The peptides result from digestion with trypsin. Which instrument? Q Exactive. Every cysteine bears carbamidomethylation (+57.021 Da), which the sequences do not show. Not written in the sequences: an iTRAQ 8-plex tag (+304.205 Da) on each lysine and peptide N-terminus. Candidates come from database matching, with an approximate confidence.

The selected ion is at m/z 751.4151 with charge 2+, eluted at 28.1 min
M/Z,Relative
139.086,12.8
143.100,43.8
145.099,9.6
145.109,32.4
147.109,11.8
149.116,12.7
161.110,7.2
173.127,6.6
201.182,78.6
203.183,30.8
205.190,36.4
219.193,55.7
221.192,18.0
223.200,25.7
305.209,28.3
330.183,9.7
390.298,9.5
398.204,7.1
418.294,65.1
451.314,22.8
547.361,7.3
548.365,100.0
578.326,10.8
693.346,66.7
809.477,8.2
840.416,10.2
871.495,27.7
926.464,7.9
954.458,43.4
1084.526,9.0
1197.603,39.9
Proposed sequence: LCDFNPK
Confidence: 0.99
Also possible: none close
Modifications: only the fixed ones; Molecular formula: C53[13C]14H108N16[15N]2O18S; Theoretical neutral mass: 1500.8220 Da; Error: -4.2 ppm; Explained intensity: 45%; Bond coverage: 6 of 6; Order taken from the database: none
Fragment assignments: 451.31 is y1; 548.37 is y2; 809.48 is y4; 1084.53 is y6; 418.29 is b1; 578.33 is b2; 693.35 is b3; 840.42 is b4; 954.46 is b5; 390.30 is a1; 926.46 is a5; 305.21 is cleaved tag